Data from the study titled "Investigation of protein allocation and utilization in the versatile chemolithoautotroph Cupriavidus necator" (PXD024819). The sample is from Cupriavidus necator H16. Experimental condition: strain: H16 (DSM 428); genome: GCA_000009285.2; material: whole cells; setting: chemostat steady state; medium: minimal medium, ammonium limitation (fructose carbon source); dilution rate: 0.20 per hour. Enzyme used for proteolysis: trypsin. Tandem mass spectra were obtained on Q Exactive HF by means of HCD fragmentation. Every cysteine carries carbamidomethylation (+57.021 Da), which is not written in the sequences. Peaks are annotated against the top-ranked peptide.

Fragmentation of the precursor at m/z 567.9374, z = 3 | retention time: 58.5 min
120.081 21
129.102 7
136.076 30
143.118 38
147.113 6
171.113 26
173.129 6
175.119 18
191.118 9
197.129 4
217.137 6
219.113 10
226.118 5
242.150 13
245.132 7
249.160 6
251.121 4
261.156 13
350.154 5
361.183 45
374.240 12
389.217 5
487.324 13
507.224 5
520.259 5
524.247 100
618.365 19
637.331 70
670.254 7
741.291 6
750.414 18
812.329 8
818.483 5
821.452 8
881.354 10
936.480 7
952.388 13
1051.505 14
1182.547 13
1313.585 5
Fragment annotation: 175.119 y1; 361.183 y3; 524.247 y4; 637.331 y5; 750.414 y6; 821.452 y7; 936.480 y8; 1051.505 y9; 1182.547 y10; 1313.585 y11; 171.113 b2; 242.150 b3; 389.217 b4; 520.259 b5; 881.354 b8; 952.388 b9; 507.224 y4-17; 143.118 a2; 191.118 int AF-28; 219.113 int AF; 350.154 int AFM; 120.081 imm F; 136.076 imm Y
Peptide: AVAFMMDDALLYGER
Probability: 0.99
Modified residues: none
Molecular formula: C75H116N18O23S2
Monoisotopic mass: 1700.7902 Da
Mass error: +0.1 ppm
Species: Cupriavidus necator